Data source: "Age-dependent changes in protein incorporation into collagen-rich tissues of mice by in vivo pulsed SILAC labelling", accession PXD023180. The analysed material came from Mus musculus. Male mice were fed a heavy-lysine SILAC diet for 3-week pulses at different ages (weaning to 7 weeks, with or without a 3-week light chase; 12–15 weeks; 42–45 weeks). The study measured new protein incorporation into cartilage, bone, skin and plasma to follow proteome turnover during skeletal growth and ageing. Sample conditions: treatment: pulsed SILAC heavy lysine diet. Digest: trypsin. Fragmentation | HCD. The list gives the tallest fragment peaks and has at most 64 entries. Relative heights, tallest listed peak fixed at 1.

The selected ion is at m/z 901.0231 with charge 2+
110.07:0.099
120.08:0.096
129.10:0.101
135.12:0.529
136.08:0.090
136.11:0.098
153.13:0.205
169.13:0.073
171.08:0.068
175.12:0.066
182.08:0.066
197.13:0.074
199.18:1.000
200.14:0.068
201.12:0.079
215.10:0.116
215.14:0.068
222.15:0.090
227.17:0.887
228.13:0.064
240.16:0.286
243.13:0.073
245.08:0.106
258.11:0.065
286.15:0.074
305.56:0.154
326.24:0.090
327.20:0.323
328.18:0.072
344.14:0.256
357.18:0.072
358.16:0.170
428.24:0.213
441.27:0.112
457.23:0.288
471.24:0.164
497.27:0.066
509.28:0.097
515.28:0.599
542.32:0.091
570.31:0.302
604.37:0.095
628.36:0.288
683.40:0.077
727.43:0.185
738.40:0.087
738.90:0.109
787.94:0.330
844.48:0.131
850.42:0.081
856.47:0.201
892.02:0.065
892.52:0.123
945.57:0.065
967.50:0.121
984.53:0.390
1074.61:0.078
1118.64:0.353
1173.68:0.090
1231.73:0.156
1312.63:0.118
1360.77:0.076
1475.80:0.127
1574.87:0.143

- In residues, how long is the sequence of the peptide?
  16 residues in total.

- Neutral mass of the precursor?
  A neutral mass of 1800.032 Da follows from (m/z − 1.00728) × 2.

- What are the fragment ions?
  153.13 [y1] | 240.16 [y2] | 327.20 [y3] | 428.24 [y4] | 515.28 [y5] | 628.36 [y6] | 727.43 [y7] | 856.47 [y8] | 984.53 [y9] | 1118.64 [y10] | 1231.73 [y11] | 1360.77 [y12] | 1475.80 [y13] | 738.40 [y13 2+] | 1574.87 [y14] | 787.94 [y14 2+] | 844.48 [y15 2+] | 227.17 [b2] | 326.24 [b3] | 441.27 [b4] | 570.31 [b5] | 683.40 [b6] | 945.57 [b8] | 1074.61 [b9] | 1173.68 [b10] | 135.12 [y1-H2O] | 136.11 [y1-NH3] | 222.15 [y2-H2O] | 497.27 [y5-H2O] | 967.50 [y9-NH3] | 199.18 [a2] | 542.32 [a5] | 892.02 [precursor-H2O 2+] | 892.52 [precursor-NH3 2+] | 201.12 [internal IS] | 215.10 [internal VD] | 215.14 [internal EL-CO] | 243.13 [internal EL] | 245.08 [internal DE] | 258.11 [internal QE] | 328.18 [internal IVD] | 344.14 [internal VDE] | 357.18 [internal QEV] | 358.16 [internal DEL] | 457.23 [internal IVDE] | 738.90 [y13 2+ M+1]

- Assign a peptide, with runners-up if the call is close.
    IIVDELK[Label:13C(6)]QEVISTSSK[Label:13C(6)], 0.99

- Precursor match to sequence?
  With a calculated m/z of 901.0214, the error comes to +1.9 ppm.

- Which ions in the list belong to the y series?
  y1, y2, y3, y4, y5, y6, y7, y8, y9, y10, y11, y12, y13, y14 and y15.

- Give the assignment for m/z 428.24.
  What appears at m/z 428.24 is y4, namely the last 4 residues (TSSK), charge 1+.

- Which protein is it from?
  Small ribosomal subunit protein RACK1 (Rack1, P68040), residues 265 to 280.